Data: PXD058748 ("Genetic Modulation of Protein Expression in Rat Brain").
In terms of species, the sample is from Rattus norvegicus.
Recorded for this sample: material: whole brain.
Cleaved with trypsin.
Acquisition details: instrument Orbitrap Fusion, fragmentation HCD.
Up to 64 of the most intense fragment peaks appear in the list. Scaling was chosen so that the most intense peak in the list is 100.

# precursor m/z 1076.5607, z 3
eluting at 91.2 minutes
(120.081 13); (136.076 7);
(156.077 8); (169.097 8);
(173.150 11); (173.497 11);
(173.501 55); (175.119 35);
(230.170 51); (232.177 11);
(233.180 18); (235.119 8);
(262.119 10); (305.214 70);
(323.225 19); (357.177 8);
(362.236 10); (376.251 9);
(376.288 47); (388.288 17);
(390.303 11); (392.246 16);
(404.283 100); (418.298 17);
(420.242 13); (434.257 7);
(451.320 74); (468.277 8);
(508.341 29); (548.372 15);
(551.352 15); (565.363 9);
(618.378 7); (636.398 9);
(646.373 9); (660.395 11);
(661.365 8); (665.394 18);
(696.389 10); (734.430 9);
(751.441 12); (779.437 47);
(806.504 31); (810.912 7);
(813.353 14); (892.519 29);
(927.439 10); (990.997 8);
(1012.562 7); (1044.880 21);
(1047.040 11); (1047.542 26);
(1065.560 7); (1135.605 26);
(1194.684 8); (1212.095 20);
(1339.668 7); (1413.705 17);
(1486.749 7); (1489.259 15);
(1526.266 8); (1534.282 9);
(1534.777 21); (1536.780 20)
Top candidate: (+304.21)-VFNNIGADLLSGGESENREDGLQGK(+304.21), 0.90
Modifications: a TMTpro tag on the N-terminus and a TMTpro tag on K25; Chemical formula: C125[13C]14H225N35[15N]4O48; Monoisotopic mass: 3226.6715 Da; Intensity explained: 48%; Backbone bonds with an ion: 11 of 24; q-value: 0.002; Protein match: SCY1-like protein 2 (Scyl2, A0A0G2JVC2); Residues: 652-676; Precursor neutral mass: 3226.660 Da; Order not fixed by the main ion series: G6-D8, L9-E14, S15-D20, G21-L22
Matched peaks: 404.283: b1+ | 451.320: y1+ | 305.214: whole tag | 376.288: a1+ | 779.437: b4+ | 806.504: y5+ | 508.341: y2+ | 892.519: b5+ | 1047.542: y17++ 13C | 1135.605: b8+ | 1536.780: y11+ | 665.394: b3+ | 551.352: b2+ | 120.081: F immonium | 751.441: a4+ | 1047.040: y17++ | 636.398: y3+ | 357.177: int IGAD